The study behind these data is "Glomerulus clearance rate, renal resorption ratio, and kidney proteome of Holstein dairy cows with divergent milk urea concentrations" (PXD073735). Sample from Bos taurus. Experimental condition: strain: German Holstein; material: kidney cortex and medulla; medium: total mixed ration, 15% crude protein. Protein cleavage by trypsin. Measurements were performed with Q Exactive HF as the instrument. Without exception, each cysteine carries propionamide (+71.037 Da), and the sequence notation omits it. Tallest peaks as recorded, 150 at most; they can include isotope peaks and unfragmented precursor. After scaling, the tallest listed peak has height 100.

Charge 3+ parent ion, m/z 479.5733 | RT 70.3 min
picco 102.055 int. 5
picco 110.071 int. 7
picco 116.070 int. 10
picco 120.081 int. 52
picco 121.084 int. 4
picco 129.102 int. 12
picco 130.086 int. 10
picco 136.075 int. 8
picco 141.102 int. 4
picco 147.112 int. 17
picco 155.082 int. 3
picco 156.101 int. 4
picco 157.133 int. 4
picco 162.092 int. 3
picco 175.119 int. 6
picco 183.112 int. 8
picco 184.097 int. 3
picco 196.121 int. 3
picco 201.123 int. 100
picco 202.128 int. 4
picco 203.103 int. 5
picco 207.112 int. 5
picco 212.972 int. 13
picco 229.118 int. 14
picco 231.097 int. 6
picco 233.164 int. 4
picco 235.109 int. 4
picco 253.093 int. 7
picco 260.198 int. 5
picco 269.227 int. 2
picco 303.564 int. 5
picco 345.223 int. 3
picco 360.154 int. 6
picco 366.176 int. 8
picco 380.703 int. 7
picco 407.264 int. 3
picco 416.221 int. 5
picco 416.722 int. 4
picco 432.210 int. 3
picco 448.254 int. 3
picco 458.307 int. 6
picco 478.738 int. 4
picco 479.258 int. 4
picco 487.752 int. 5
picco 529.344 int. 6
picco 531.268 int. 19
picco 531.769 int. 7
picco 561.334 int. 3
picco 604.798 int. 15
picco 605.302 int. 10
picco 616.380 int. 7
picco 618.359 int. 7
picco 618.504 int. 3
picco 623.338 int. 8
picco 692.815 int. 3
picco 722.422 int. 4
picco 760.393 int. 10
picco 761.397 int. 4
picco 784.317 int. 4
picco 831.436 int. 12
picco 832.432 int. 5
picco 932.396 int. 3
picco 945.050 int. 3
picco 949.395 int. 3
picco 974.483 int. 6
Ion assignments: 147.112 -> y1; 260.198 -> y2; 407.264 -> y3; 623.338 -> y5; 760.393 -> y6; 380.703 -> y6++; 831.436 -> y7; 416.221 -> y7++; 974.483 -> y8; 487.752 -> y8++; 531.268 -> y9++; 604.798 -> y10++; 229.118 -> b2; 129.102 -> y1-H2O; 130.086 -> y1-NH3; 201.123 -> a2; 203.103 -> internal SE[Methyl]-CO; 207.112 -> internal FS-CO; 231.097 -> internal SE[Methyl]; 235.109 -> internal FS; 102.055 -> immonium E; 110.071 -> immonium H; 120.081 -> immonium F; 121.084 -> immonium F 13C; 202.128 -> a2 13C; 416.722 -> y7++ 13C; 531.769 -> y9++ 13C; 605.302 -> y10++ 13C; 761.397 -> y6 13C; 832.432 -> y7 13C
Top candidate: DLFSE[Methyl]AHSEFLK 0.90
Formula: C66H97N15O21; Theoretical neutral mass: 1435.6983 Da; Explained intensity: 69%; Source protein: Protein disulfide-isomerase A3 (PDIA3, P38657); Species: Bos taurus; Residues the ladder does not order: D1-L2, S8-E9